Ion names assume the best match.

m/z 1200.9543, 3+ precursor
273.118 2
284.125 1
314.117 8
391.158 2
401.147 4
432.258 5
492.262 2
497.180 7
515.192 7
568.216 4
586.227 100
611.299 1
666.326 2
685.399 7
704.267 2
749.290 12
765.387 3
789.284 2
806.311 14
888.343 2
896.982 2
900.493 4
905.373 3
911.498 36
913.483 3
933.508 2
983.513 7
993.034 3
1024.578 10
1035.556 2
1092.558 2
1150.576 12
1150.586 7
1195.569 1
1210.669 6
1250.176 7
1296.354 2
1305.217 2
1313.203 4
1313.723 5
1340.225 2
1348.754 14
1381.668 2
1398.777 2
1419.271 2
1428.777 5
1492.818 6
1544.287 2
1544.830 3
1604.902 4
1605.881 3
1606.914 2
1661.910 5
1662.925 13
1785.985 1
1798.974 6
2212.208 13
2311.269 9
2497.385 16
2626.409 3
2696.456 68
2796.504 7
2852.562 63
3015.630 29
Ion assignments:
- 432.26: y3
- 685.40: y6
- 911.50: y8
- 1024.58: y9
- 1210.67: y11
- 1604.90: y15
- 1661.91: y16
- 1798.97: y17
- 993.03: y19^2+
- 2212.21: y21
- 2311.27: y22
- 2497.39: y24
- 1313.20: y25^2+
- 2696.46: y26
- 1348.75: y26^2+
- 2852.56: y28
- 3015.63: y29
- 314.12: b3
- 401.15: b4
- 515.19: b5
- 586.23: b6
- 749.29: b7
- 806.31: b8
- 905.37: b9
- 1340.23: y26-17^2+
- 497.18: b5-18
- 568.22: b6-18
- 789.28: b8-17
- 888.34: b9-17
- 273.12: internal ASN
- 284.13: internal PEG
- 666.33: internal PEGPVW
First choice: C(pyrocam)VASNAYGVAQSVVNLSVHGPPTVSVLPEGPVWVK 70%

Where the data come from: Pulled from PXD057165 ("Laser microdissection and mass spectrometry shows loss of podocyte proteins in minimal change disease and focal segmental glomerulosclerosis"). The origin of the sample is Homo sapiens. Sample details: material: kidney glomeruli (laser-microdissected, FFPE biopsy); clinical group: minimal change disease. Digestion was done with trypsin. The experiment used Q Exactive as its mass spectrometer.